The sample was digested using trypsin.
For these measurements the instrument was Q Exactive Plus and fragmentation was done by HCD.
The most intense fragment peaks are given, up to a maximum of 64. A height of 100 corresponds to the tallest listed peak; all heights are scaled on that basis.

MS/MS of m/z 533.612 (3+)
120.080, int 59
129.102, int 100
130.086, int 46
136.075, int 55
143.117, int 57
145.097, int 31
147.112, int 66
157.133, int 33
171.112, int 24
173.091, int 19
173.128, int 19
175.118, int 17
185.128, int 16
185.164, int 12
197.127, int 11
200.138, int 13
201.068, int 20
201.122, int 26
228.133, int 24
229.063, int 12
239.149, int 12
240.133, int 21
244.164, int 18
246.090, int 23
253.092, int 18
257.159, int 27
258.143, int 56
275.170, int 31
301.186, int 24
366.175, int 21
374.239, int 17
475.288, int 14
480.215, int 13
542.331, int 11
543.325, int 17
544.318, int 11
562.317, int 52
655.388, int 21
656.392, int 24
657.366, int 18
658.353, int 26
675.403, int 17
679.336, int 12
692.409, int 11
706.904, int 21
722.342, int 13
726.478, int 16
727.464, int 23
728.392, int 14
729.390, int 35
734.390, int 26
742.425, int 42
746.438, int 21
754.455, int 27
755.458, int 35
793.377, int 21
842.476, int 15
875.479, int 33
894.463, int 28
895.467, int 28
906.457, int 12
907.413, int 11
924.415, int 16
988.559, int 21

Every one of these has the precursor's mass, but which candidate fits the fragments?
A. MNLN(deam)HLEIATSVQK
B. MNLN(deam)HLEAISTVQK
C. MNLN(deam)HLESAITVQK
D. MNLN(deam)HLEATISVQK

Pick B, MNLN(deam)HLEAISTVQK. Totals of matched b and y ions: 9 for A, 12 for B, 9 for C and 10 for D.

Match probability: 0.95
Explained peaks:
m/z 147.112: y_1
m/z 275.170: y_2
m/z 374.239: y_3
m/z 475.288: y_4
m/z 562.317: y_5
m/z 675.403: y_6
m/z 746.438: y_7
m/z 875.479: y_8
m/z 988.559: y_9
m/z 734.390: y_13^2
m/z 246.090: b_2
m/z 924.415: b_8
m/z 129.102: y_1-H2O
m/z 130.086: y_1-NH3
m/z 257.159: y_2-H2O
m/z 258.143: y_2-NH3
m/z 229.063: b_2-NH3
m/z 366.175: int. LN(deam)H
m/z 480.215: int. NLN(deam)H